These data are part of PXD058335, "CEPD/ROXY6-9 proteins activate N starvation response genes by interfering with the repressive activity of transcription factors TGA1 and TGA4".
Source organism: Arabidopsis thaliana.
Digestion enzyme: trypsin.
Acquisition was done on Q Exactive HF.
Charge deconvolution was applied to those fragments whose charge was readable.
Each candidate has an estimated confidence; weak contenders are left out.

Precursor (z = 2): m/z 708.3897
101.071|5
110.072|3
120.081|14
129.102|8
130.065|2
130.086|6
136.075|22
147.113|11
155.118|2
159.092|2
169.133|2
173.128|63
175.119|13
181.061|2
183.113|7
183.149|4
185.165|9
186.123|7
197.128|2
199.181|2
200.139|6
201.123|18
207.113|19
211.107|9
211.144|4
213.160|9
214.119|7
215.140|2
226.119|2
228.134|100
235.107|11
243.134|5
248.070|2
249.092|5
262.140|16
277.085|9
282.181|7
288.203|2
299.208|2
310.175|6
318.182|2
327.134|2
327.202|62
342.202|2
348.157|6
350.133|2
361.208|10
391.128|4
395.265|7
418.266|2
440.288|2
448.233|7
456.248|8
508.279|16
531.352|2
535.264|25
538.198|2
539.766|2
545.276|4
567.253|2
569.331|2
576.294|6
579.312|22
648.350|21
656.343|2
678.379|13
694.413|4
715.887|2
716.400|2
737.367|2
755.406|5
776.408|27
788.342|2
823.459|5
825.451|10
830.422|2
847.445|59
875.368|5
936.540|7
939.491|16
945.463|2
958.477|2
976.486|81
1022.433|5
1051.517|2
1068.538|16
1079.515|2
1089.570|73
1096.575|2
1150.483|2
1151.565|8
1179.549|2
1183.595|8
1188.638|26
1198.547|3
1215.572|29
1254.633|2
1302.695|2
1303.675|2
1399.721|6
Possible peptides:
1. INVLEAQLSC[Carbamidomethyl]LR: very high
Mass error: +3.3 ppm
Cleavages seen: 10 of 11
Stretches of unproven order: I1-N2
Annotation:
b2: 228.134
y8: 976.486
y9: 1089.570
internal LS-CO: 173.128
b3: 327.202
y7: 847.445
y6: 776.408
y10: 1188.638
y4: 535.264
y5: 648.350
internal LS: 201.123
y1: 175.119
b2-NH3: 211.107
internal VL-CO: 185.165
internal VL: 213.160
internal NVLE: 456.248
internal NV-CO: 186.123
internal NV: 214.119
internal LS-H2O: 183.113
y3: 448.233
a2: 200.139
b3-NH3: 310.175
internal LE: 243.134
imm(Q): 101.071
b5: 569.331
y8-H2O: 958.477
y2: 288.203
internal SC[Carbamidomethyl]: 248.070
b4: 440.288
y7-NH3: 830.422
internal LE-CO: 215.140
a3: 299.208
internal VLE: 342.202